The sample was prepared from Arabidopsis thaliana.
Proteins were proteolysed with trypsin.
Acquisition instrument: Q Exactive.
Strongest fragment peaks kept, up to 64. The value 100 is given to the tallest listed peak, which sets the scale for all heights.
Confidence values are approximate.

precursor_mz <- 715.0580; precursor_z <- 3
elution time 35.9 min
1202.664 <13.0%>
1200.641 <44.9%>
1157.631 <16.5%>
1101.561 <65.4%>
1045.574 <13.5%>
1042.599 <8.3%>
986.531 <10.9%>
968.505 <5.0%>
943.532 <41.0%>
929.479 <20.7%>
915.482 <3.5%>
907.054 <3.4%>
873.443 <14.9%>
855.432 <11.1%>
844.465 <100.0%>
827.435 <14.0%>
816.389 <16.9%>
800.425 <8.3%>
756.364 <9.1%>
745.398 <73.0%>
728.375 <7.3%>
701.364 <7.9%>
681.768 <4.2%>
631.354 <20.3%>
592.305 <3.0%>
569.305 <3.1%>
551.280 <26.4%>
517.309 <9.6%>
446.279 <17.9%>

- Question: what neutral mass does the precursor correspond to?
  In daltons, 2142.152, from (m/z − 1.00728) × 3.

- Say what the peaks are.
  844.465: y8; 745.398: y7; 1101.561: b10; 1200.641: b11; 943.532: y9; 551.280: b10^2; 631.354: y6; 446.279: y4; 1157.631: y11; 873.443: b8; 827.435: y8-NH3; 855.432: b8-H2O; 986.531: b9; 517.309: y5; 1042.599: y10; 728.375: y7-NH3; 968.505: b9-H2O; 592.305: b11-NH3^2

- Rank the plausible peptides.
  - TALDKWGTIDVVVNNAGITR | 99%

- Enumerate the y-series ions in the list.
  y4, y5, y6, y7, y8, y9, y10 and y11.

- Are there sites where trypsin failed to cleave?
  1; cleavage was missed after K5.

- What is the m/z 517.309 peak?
  The m/z 517.309 peak is y5, meaning the last 5 residues (AGITR), charge 1+.